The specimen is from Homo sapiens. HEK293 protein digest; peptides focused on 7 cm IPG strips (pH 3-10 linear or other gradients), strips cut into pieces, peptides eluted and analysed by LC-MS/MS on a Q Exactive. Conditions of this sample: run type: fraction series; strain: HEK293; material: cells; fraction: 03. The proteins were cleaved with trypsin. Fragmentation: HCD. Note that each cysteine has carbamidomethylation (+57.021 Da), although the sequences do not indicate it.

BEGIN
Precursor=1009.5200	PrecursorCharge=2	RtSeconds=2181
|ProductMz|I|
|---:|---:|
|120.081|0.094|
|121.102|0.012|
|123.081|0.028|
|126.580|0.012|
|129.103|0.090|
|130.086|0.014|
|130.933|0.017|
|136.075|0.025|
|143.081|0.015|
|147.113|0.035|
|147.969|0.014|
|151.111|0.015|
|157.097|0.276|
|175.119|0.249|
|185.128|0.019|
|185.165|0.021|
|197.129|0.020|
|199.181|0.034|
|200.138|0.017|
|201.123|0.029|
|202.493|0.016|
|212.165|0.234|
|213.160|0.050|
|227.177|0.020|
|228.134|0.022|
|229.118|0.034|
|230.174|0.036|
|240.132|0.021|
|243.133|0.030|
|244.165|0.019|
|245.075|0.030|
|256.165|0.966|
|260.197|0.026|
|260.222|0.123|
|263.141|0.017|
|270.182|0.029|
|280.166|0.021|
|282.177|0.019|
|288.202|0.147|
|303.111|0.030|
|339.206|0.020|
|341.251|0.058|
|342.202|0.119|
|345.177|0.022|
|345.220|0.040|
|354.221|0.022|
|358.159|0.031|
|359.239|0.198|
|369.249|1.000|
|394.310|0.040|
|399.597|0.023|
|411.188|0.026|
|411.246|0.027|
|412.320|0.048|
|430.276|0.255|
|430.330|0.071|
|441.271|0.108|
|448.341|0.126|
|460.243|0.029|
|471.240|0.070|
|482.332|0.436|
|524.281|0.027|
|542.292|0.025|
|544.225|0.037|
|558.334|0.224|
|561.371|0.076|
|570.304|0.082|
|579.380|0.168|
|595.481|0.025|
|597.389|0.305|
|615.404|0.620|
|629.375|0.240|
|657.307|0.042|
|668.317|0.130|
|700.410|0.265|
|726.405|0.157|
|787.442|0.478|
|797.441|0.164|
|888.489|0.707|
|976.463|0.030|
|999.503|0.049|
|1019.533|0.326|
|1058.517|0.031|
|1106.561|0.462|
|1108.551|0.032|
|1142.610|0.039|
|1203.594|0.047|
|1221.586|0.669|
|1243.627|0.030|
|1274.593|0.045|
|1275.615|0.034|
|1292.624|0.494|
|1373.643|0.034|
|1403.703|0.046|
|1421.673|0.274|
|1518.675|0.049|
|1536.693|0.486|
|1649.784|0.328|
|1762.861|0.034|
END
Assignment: [Carbamyl]-IVILDEADSMTSAAQAALR
Certainty: 99%
PTMs: carbamylation on the N-terminus; Formula: C84H144N24O31S; Calculated monoisotopic mass: 2017.0150 Da; Mass error: +5.2 ppm; Intensity explained: 74%; Bond coverage: 18 of 18; Protein match: Replication factor C subunit 4 (RFC4, P35249); Residues: 146-164; Precursor neutral mass: 2017.025 Da; Stretches of unproven order: none
Peak labels: y1 175.119; y2 288.202; y3 359.239; y4 430.276; y5 558.334; y6 629.375; y7 700.410; y8 787.442; y9 888.489; y10 1019.533; y11 1106.561; y12 1221.586; y13 1292.624; y14 1421.673; y15 1536.693; y16 1649.784; y17 1762.861; b1 157.097; b2 256.165; b3 369.249; b4 482.332; b6 726.405; b7 797.441; b9 999.503; y15-H2O 1518.675; a1 129.103; a3 341.251; int AA 143.081; int AL 185.128; int VI-CO 185.165; int IL-CO 199.181; int LD-CO 201.123; int VI 213.160; int IL 227.177; int LD 229.118; int DE 245.075; int ILD 342.202; int LDE 358.159; int VILD 441.271